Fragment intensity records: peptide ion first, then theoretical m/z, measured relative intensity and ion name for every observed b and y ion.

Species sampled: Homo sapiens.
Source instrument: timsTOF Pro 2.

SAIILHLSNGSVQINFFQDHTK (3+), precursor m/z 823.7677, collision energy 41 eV
(272.1605, 30) b3
(385.2194, 85) y3
(461.7245, 61) y7²⁺
(498.3286, 31) b5
(500.2463, 52) y4
(518.7460, 58) y8²⁺
(547.3036, 81) b11²⁺
(575.2880, 25) y9²⁺
(596.8379, 56) b12²⁺
(628.3049, 23) y5
(635.3875, 31) b6
(660.8671, 38) b13²⁺
(732.3675, 39) y12²⁺
(748.4716, 48) b7
(775.3734, 37) y6
(817.8997, 44) y14²⁺
(921.4991, 19) b17²⁺
(922.4418, 10) y7
(949.5466, 23) b9
(986.4872, 41) y17²⁺
(1006.5680, 56) b10
(1036.4846, 100) y8
(1043.0293, 38) y18²⁺
(1043.0419, 26) b19²⁺
(1093.6000, 31) b11
(1099.5713, 22) y19²⁺
(1149.5687, 37) y9
(1192.6685, 43) b12
(1277.6273, 32) y10
(1320.7271, 12) b13
(1694.9225, 4) b16

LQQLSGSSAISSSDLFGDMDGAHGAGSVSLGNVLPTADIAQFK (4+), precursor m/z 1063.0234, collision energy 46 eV
(242.1499, 68) b2
(370.2085, 58) b3
(483.2926, 41) b4
(493.2769, 100) y4
(495.7664, 70) y9²⁺
(552.3084, 45) y10²⁺
(606.3610, 54) y5
(627.3461, 51) b6
(714.3781, 78) b7
(721.3879, 60) y6
(792.4250, 51) y7
(872.4472, 69) b9
(893.4727, 44) y8
(985.5313, 36) b10
(990.5255, 79) y9
(1072.5634, 30) b11
(1103.6095, 52) y10
(1105.5818, 69) y23²⁺
(1153.0237, 23) b23²⁺
(1159.5953, 46) b12
(1217.0530, 71) b25²⁺
(1245.5637, 77) b26²⁺
(1316.7208, 7) y12
(1361.6543, 54) b14
(1467.1827, 67) b31²⁺
(1524.2042, 41) b32²⁺
(1573.7384, 40) b33²⁺
(1630.2804, 36) b34²⁺

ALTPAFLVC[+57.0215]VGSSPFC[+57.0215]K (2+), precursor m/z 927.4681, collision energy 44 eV
(307.1435, 79) y2
(454.2660, 56) b5
(551.2646, 39) y4
(601.3344, 45) b6
(714.4185, 100) b7
(725.3287, 43) y6
(782.3502, 81) y7
(813.4869, 35) b8
(881.4186, 35) y8
(973.5176, 45) b9
(1041.4492, 38) y9
(1072.5859, 42) b10
(1140.5176, 43) y10
(1253.6017, 45) y11
(1400.6702, 36) y12
(1568.7600, 25) y14

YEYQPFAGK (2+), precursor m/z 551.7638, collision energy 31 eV
(293.1132, 94) b2
(456.1765, 47) b3
(519.2925, 54) y5
(584.2351, 43) b4
(647.3511, 67) y6
(810.4145, 100) y7
(939.4570, 95) y8

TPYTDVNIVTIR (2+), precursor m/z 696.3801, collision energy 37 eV
(362.1711, 68) b3
(389.2507, 41) y3
(463.2187, 25) b4
(488.3191, 66) y4
(578.2457, 8) b5
(601.4032, 22) y5
(677.3141, 58) b6
(715.4461, 45) y6
(791.3570, 30) b7
(814.5145, 27) y7
(929.5414, 35) y8
(1030.5891, 100) y9
(1193.6525, 50) y10
(1217.6412, 9) b11
(1290.7052, 21) y11

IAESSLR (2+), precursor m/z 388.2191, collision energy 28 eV
(375.2350, 17) y3
(462.2671, 100) y4
(488.2351, 42) b5
(591.3097, 85) y5
(601.3192, 34) b6
(662.3468, 38) y6

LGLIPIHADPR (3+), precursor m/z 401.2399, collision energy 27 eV
(272.1717, 95) y2
(284.1969, 100) b3
(403.2194, 52) y7²⁺
(458.2358, 37) y4
(494.3337, 24) b5
(595.2947, 24) y5
(708.3787, 34) y6
(805.4315, 94) y7

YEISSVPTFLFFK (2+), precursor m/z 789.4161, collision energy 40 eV
(293.1132, 20) b2
(294.1812, 20) y2
(406.1973, 28) b3
(441.2496, 25) y3
(493.2293, 19) b4
(554.3337, 25) y4
(580.2613, 15) b5
(679.3297, 29) b6
(701.4021, 22) y5
(776.3825, 15) b7
(802.4498, 17) y6
(899.5026, 100) y7
(998.5710, 23) y8
(1085.6030, 29) y9
(1172.6350, 24) y10
(1285.7191, 37) y11

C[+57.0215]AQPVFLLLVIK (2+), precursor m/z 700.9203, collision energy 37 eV
(232.0750, 68) b2
(359.2653, 56) y3
(360.1336, 100) b3
(472.3493, 40) y4
(585.4334, 62) y5
(698.5175, 53) y6
(703.3232, 38) b6
(816.4073, 44) b7
(845.5859, 66) y7
(929.4913, 39) b8
(944.6543, 75) y8
(1041.7070, 68) y9
(1141.6438, 35) b10
(1169.7656, 65) y10

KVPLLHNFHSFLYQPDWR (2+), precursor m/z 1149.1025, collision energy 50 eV
(361.1983, 90) y2
(438.3075, 72) b4
(551.3915, 82) b5
(573.2780, 93) y4
(701.3365, 100) y5
(949.5618, 93) b8
(977.4839, 61) y7

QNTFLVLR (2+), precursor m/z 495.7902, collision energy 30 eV
(243.1088, 21) b2
(288.2030, 29) y2
(344.1565, 22) b3
(387.2714, 45) y3
(500.3555, 100) y4
(647.4239, 23) y5
(748.4716, 43) y6
(816.4614, 19) b7
(862.5145, 40) y7

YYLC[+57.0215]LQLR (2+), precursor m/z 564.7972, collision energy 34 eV
(327.1339, 37) b2
(416.2616, 28) y3
(440.2180, 25) b3
(529.3456, 100) y4
(689.3763, 93) y5
(713.3327, 20) b5
(802.4604, 90) y6
(965.5237, 39) y7

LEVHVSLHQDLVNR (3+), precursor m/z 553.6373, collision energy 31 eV
(388.2303, 69) y3
(441.2330, 51) y7²⁺
(479.2613, 59) b4
(501.3144, 55) y4
(578.3297, 60) b5
(579.7988, 78) b10²⁺
(590.8253, 77) y10²⁺
(616.3413, 70) y5
(659.3547, 100) y11²⁺
(708.8890, 79) y12²⁺
(744.3999, 41) y6
(778.4457, 59) b7
(994.5428, 69) y8
(1081.5748, 68) y9
(1180.6433, 18) y10

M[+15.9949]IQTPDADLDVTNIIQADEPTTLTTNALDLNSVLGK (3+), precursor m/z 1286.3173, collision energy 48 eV
(317.2183, 57) y3
(389.1853, 51) b3
(490.2330, 56) b4
(503.3188, 86) y5
(587.2858, 67) b5
(617.3617, 79) y6
(730.4457, 100) y7
(773.3498, 70) b7
(780.4356, 49) y15²⁺
(845.4727, 62) y8
(879.4858, 72) y17²⁺
(888.3768, 51) b8
(958.5568, 34) y9
(1001.4608, 42) b9
(1001.5206, 61) y19²⁺
(1029.5939, 61) y10
(1037.0392, 77) y20²⁺
(1116.4878, 54) b10
(1215.5562, 30) b11
(1244.6844, 33) y12
(1271.1740, 60) y24²⁺
(1316.6039, 20) b12
(1345.7322, 38) y13
(1543.7308, 21) b14
(1559.8639, 63) y15